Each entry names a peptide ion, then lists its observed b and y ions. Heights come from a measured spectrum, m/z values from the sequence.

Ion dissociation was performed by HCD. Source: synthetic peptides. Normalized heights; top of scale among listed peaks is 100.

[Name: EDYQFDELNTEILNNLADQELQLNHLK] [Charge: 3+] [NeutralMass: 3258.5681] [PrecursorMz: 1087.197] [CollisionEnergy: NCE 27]
#Product m/z;Abund (%);label
1876.029;5;y16
1762.945;12;y15
1649.861;17;y14
1610.722;2;b13
1565.770;2;y26++
1535.818;8;y13
1508.257;2;y25++
1497.638;2;b12
1426.725;12;y24++
1421.775;10;y12
1384.554;3;b11
1362.696;100;y23++
1308.691;38;y11
1289.161;98;y22++
1255.511;3;b10
1237.654;27;y10
1231.648;42;y21++
1167.127;60;y20++
1154.464;3;b9
1122.627;23;y9
1110.585;83;y19++
1053.563;42;y18++
1040.421;13;b8
1003.039;22;y17++
994.568;20;y8
938.518;25;y16++
927.337;15;b7
881.976;33;y15++
865.525;23;y7
825.434;23;y14++
798.294;10;b6
768.412;10;y13++
752.441;22;y6
711.391;8;y12++
683.267;32;b5
654.849;15;y11++
624.383;23;y5
561.817;7;y9++
536.199;37;b4
511.299;27;y4
408.140;30;b3
397.256;18;y3
260.197;8;y2
245.077;48;b2
147.113;5;y1
END

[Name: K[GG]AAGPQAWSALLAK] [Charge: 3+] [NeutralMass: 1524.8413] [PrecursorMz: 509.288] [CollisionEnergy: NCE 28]
#Product m/z;Abund (%);label
987.562;3;y9
859.504;45;y8
788.466;61;y7
738.389;59;b7
667.352;36;b6
642.359;3;y13++
602.387;100;y6
598.315;2;b11++
571.322;3;y11++
542.811;3;y10++
539.294;12;b5
515.355;26;y5
506.254;2;b9++
462.738;4;b8++
444.318;11;y4
442.241;52;b4
430.255;2;y8++
394.737;13;y7++
385.219;10;b3
369.698;12;b7++
334.180;31;b6++
331.234;11;y3
314.182;9;b2
301.697;1;y6++
270.150;8;b5++
218.150;11;y2
147.113;6;y1
END

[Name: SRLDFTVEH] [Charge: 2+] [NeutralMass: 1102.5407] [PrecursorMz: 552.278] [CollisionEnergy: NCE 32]
#Product m/z;Abund (%);label
948.479;86;b8
860.415;3;y7
819.436;33;b7
720.367;22;b6
632.304;4;y5
619.320;6;b5
485.235;2;y4
472.251;17;b4
384.188;3;y3
360.687;2;b6++
285.119;19;y2
244.140;2;b2
156.077;100;y1
END

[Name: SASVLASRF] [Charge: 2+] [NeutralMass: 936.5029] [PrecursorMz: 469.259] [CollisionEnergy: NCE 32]
#Product m/z;Abund (%);label
850.478;2;y8
779.441;49;y7
772.431;2;b8
692.409;20;y6
593.341;100;y5
480.257;57;y4
458.261;1;b5
409.219;15;y3
345.177;3;b4
322.187;2;y2
297.174;2;y5++
246.108;16;b3
166.086;3;y1
159.076;29;b2
END